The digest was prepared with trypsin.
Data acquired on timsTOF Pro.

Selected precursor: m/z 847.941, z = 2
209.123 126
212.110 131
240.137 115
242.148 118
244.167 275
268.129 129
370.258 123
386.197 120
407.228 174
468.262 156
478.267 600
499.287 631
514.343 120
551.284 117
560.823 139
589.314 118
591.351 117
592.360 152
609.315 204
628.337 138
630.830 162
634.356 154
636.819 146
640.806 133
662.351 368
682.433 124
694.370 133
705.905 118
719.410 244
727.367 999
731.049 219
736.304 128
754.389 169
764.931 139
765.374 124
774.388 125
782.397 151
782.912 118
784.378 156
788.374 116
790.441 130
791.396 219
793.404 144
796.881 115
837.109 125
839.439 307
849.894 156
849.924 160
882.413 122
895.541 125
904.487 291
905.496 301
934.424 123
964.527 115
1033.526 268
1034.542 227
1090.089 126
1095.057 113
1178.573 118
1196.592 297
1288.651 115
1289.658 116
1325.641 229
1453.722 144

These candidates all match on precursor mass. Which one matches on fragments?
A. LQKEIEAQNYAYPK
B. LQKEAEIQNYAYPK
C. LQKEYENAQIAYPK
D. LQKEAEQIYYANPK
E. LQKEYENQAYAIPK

C
Matched b and y ion counts: 12 for A, 12 for B, 18 for C, 8 for D and 13 for E.

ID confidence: 99%
Peaks accounted for: 244.167 [y(2)], 407.228 [y(3)], 478.267 [y(4)], 591.351 [y(5)], 719.410 [y(6)], 790.441 [y(7)], 904.487 [y(8)], 1033.526 [y(9)], 1196.592 [y(10)], 1325.641 [y(11)], 1453.722 [y(12)], 727.367 [y(12)²⁺], 242.148 [b(2)], 499.287 [b(4)], 662.351 [b(5)], 791.396 [b(6)], 609.315 [b(10)²⁺], 1288.651 [b(11)], 1178.573 [y(10)-H2O], 782.397 [y(13)-H2O²⁺], 634.356 [a(5)], 839.439 [precursor-NH3²⁺], 905.496 [y(8) M+1], 1289.658 [b(11) M+1]